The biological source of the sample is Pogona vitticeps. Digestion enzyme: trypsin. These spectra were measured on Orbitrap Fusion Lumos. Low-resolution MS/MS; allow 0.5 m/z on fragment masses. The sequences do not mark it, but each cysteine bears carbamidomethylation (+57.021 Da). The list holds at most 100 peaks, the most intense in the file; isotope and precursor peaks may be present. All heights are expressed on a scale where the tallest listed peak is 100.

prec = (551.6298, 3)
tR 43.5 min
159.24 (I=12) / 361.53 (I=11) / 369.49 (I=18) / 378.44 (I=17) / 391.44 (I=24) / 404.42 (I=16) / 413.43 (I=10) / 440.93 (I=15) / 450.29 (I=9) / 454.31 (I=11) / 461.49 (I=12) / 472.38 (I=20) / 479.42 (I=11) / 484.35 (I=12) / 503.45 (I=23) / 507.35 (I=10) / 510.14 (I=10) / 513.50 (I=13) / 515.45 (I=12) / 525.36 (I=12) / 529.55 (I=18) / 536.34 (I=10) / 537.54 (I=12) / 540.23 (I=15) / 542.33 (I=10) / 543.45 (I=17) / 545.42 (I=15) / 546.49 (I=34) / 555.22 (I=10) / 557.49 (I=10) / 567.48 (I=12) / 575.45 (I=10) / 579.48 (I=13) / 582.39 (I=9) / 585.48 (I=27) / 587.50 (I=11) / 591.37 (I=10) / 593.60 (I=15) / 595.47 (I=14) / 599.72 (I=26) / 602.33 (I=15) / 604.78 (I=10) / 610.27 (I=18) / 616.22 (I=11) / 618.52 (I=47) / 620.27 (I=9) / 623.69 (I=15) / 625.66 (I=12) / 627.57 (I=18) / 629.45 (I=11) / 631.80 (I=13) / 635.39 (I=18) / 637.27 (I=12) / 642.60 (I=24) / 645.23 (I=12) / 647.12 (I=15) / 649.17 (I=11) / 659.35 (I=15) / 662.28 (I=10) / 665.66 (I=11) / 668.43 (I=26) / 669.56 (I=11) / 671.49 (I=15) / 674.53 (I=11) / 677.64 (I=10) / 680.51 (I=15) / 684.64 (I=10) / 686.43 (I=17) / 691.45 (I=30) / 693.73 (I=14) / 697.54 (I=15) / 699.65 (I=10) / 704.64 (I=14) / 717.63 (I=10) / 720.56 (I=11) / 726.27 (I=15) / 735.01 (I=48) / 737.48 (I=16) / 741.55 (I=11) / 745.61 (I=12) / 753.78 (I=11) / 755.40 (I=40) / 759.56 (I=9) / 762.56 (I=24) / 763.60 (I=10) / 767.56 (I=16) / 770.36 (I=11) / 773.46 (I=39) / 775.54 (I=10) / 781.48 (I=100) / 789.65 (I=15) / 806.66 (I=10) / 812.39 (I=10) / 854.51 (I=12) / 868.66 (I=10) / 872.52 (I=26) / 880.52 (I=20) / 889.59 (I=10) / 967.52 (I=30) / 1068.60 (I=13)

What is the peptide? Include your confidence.
* KVEDITSVYDVKEK: secure

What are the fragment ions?
440.93 -> y7²⁺; 472.38 -> b4; 484.35 -> y8²⁺; 503.45 -> y4; 591.37 -> y10²⁺; 618.52 -> y5; 625.66 -> b11²⁺; 649.17 -> y11²⁺; 668.43 -> b6-H2O; 669.56 -> b6-H2O+i; 686.43 -> b6; 755.40 -> b7-H2O; 773.46 -> b7; 781.48 -> y6; 872.52 -> b8; 880.52 -> y7; 967.52 -> y8; 1068.60 -> y9